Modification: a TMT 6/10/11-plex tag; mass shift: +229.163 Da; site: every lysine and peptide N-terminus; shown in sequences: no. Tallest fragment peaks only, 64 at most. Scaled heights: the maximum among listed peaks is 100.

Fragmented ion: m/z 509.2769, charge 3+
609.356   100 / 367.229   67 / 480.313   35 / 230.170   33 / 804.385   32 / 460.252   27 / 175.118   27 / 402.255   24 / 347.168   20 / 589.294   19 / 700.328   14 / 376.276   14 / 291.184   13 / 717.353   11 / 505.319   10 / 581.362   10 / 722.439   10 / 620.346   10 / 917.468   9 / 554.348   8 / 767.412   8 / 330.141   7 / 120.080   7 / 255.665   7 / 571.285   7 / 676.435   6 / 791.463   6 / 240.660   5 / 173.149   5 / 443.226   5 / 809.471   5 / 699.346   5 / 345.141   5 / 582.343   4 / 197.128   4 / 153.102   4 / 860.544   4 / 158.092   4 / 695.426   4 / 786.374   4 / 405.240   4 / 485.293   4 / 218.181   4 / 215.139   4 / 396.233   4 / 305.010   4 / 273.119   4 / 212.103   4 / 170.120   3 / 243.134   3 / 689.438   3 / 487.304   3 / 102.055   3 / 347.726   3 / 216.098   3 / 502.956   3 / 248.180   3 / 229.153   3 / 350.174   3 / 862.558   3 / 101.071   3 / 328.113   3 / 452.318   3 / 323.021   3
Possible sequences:
1. HLEISQEIGDR: 0.99
Chemical formula: C62[13C]4H109N18[15N]O22 | Mass error: -0.7 ppm | Intensity explained: 73% | Bond coverage: 9 of 10
Assigned peaks:
- 101.071: Imm-Q
- 102.055: Imm-E
- 158.092: y1-NH3+
- 175.118: y1+
- 215.139: internal LE-CO
- 216.098: internal SQ
- 230.170: tag ion
- 240.660: b2++
- 243.134: internal LE
- 273.119: y2-NH3+
- 330.141: y3-NH3+
- 345.141: internal SQE
- 347.168: y3+
- 350.174: y6-H2O++
- 367.229: b1+
- 396.233: b5-H2O++
- 405.240: b5++
- 443.226: y4-NH3+
- 452.318: a2+
- 460.252: y4+
- 480.313: b2+
- 571.285: y5-H2O+
- 581.362: a3+
- 589.294: y5+
- 609.356: b3+
- 699.346: y6-H2O+
- 700.328: y6-NH3+
- 717.353: y6+
- 722.439: b4+
- 786.374: y7-H2O+
- 791.463: b5-H2O+
- 804.385: y7+
- 809.471: b5+
- 917.468: y8+

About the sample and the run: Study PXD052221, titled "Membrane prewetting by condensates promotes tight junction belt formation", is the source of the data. Sample origin: Canis lupus familiaris. Experimental condition: strain: MDCK-II. Cleaved with trypsin. The instrument used was Orbitrap Fusion Lumos.